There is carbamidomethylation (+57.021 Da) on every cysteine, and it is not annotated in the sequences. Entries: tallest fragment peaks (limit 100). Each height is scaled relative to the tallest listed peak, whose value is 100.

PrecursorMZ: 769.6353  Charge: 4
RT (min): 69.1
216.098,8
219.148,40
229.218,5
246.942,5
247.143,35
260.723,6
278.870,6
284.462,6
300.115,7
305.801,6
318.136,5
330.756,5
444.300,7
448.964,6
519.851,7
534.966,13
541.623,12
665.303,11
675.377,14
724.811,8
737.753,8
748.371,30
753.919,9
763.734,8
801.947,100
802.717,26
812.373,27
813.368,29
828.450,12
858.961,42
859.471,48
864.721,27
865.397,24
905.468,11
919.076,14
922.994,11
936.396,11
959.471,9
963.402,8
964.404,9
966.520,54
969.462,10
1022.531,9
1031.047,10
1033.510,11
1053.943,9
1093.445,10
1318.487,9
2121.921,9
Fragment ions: y3 +LRR = 444.300, y12²⁺ = 675.377, y15²⁺ +PGV = 801.947, y15³⁺ = 534.966, y16²⁺ +N = 858.961, y17²⁺ +Q = 922.994, y18²⁺ +S = 966.520, b2 +FV = 247.143, a2 = 219.148
Proposed sequence: FVMTAASCFQSQNPGVSTVVLGAYDLRR via the M+1 peak [90%]
PTMs: only the fixed ones
Elemental formula: C134H212N38O41S2
From protein: Azurocidin (AZU1, P20160)
Species: Homo sapiens
Observed mass: 3074.512 Da (M+1 peak)
Residues whose order the peaks leave open: F1-V2, M3-Q10, P14-V16, S17-D25, L26-R28

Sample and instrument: Sample: Homo sapiens. Proteolytic enzyme: trypsin. Fragmentation method: HCD.